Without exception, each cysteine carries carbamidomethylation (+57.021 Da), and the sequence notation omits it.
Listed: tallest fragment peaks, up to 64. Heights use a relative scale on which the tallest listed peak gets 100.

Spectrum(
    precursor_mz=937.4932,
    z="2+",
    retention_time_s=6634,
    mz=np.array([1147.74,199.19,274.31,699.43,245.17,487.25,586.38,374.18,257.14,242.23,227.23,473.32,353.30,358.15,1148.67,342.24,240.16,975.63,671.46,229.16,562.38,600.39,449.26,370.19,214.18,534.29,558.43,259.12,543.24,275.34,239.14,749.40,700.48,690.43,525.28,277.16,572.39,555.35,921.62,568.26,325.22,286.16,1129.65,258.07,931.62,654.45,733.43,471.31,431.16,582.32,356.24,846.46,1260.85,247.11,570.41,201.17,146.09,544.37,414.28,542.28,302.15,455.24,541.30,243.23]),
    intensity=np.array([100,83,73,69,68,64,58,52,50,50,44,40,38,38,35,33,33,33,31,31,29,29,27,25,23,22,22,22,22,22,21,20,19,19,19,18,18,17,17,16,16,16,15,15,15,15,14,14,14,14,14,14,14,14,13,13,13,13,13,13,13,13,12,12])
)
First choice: ILDEEVFEGDIQQLLI
Chance of being right: 0.50
Other contenders: ILDEEVFEGDIQQLLL (0.50)
Assigned peaks for the first candidate:
199.19,a2
227.23,b2
245.17,y2
342.24,b3
358.15,y3
471.31,b4
572.39,a5
582.32,b5-H2O
600.39,b5
671.46,a6
699.43,b6
700.48,b6 13C
846.46,b7
975.63,b8
1129.65,b10-H2O
1147.74,b10
1148.67,b10 13C
1260.85,b11

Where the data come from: Cleavage enzyme: trypsin. MS2 fragmentation method: HCD. MS2 resolution: low (0.5 m/z tolerance).